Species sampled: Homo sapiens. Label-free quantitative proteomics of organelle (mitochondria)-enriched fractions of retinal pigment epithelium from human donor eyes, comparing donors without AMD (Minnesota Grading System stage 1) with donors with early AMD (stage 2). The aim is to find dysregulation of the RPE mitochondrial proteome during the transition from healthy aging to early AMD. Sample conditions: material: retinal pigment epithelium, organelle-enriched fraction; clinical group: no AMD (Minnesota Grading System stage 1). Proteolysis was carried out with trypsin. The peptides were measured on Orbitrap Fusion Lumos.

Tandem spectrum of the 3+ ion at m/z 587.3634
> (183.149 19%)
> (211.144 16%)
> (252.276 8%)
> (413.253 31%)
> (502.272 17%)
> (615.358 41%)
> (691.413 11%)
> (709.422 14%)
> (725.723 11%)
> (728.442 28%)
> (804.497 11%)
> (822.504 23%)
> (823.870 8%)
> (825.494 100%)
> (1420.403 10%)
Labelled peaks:
internal PI-CO: 183.149
internal PI: 211.144
y(7)++: 413.253
y(4)+: 502.272
y(5)+: 615.358
b(8)-H2O+: 691.413
b(8)+: 709.422
y(6)+: 728.442
b(9)-H2O+: 804.497
b(9)+: 822.504
y(7)+: 825.494
Potential peptides:
  GPIGVTLALLPLLQQAR (prob. 90%)
PTMs: none
Calculated monoisotopic mass: 1759.0720 Da
Mass error: -2.1 ppm
Explained intensity: 89%
Bond coverage: 6 of 16
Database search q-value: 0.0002
Termini: one end was not made by the enzyme
Stretches of unproven order: G1-A8, Q14-R17